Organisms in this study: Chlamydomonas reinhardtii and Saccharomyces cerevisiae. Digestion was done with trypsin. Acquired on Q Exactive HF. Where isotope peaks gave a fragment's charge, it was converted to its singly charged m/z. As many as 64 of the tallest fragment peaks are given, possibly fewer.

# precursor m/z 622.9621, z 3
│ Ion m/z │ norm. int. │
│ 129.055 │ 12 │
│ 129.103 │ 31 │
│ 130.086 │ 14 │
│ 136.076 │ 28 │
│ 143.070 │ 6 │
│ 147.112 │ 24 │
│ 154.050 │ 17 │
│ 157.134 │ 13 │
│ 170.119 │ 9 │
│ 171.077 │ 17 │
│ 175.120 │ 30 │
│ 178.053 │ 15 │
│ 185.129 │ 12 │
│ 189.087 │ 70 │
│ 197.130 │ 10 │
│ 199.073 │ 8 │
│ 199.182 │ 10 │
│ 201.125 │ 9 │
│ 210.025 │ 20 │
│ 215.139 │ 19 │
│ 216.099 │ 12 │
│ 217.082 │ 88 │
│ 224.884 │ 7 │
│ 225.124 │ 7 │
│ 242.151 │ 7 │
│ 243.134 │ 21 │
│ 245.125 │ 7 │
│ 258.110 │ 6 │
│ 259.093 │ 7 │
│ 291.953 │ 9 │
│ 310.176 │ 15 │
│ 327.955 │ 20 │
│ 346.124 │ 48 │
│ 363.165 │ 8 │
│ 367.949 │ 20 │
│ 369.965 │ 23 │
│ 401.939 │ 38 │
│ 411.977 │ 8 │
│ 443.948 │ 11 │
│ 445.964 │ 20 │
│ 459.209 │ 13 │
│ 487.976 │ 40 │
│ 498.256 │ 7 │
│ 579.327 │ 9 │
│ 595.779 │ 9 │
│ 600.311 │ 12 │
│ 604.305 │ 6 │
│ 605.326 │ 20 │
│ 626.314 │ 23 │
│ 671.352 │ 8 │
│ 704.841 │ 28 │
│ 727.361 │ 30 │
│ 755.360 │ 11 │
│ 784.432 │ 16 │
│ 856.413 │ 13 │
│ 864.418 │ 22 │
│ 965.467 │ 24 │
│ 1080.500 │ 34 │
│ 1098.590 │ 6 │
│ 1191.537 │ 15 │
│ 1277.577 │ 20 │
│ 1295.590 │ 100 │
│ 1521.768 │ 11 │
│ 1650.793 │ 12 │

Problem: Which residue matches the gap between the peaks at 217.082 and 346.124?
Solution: The gap equals 129.042 and corresponds to glutamate (E), which has a residue mass of 129.043.

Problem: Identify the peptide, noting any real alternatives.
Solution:
- SEELISQDTHTGASTYK (almost certain, 99%)

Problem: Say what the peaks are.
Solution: 129.103: y1-H2O, 130.086: y1-NH3, 136.076: Y immonium, 147.112: y1, 189.087: a2, 199.073: b2-H2O, 201.125: int IS, 215.139: int EL-CO, 216.099: int SQ, 217.082: b2, 225.124: int EL-H2O, 243.134: int EL, 259.093: int EE, 310.176: y2, 346.124: b3, 459.209: b4, 498.256: y4, 595.779: y11-H2O^2, 626.314: y6, 704.841: y13^2, 727.361: y7, 864.418: y8, 965.467: y9, 1080.500: y10, 1191.537: y11-NH3, 1277.577: y12-H2O, 1295.590: y12, 1521.768: y14, 1650.793: y15

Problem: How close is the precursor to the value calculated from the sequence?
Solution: A theoretical m/z of 622.9620 puts the error at +0.1 ppm.

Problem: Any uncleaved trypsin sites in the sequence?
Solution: No, none.

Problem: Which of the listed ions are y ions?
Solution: y1, y2, y4, y6, y7, y8, y9, y10, y12, y13, y14 and y15.